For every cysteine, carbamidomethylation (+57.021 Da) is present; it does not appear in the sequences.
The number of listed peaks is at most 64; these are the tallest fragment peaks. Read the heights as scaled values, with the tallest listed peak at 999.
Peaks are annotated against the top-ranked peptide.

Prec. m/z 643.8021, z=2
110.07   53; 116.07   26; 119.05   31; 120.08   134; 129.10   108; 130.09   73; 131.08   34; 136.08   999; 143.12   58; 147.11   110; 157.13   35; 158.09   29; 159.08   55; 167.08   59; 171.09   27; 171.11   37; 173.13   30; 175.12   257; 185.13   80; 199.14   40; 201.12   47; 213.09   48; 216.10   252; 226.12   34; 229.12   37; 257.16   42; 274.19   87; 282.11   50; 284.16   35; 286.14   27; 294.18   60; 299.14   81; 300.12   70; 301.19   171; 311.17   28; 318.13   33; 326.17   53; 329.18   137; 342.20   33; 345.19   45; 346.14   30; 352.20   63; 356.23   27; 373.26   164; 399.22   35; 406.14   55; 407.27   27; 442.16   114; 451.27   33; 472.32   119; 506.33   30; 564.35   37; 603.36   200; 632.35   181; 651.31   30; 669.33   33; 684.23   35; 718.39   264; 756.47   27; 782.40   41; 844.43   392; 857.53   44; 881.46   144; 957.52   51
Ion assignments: 175.12 is y1 +R; 274.19 is y2 +V; 373.26 is y3 +V; 472.32 is y4 +V; 603.36 is y5 +M; 718.39 is y6 +D; 881.46 is y7 +Y; 406.14 is b3 +(pyro)-QMY; 684.23 is b5 +YD; 158.09 is y1-NH3; 257.16 is y2-NH3; 356.23 is y3-NH3; 199.14 is int(VV); 346.14 is int(DMV); 442.16 is int(YYD); 136.08 is imm(Y)
Matches:
1. (pyro)-QMYYDMVVVR	0.99
Elemental formula: C58H87N13O16S2; Mass error: +4.8 ppm; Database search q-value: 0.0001; Protein: Pyruvate dehydrogenase E1 component subunit alpha (ace-2, Q7RYJ2); Position in protein: 87-96; Species: Neurospora crassa

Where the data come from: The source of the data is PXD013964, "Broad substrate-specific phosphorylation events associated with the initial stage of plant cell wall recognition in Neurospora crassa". The material is from Neurospora crassa. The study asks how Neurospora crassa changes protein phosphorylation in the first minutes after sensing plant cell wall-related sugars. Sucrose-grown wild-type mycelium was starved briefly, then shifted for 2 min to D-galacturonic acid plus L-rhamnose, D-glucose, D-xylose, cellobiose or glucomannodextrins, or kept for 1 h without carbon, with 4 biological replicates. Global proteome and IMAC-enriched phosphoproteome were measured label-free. Conditions of this sample: strain: FGSC 2489; genotype: wild type; medium: Vogel's salts, pre-grown on 2% sucrose; treatment: glucomannodextrins; dose: 2 mM; time: 2 minute. The sample was digested using trypsin. Note that the instrument was Q Exactive.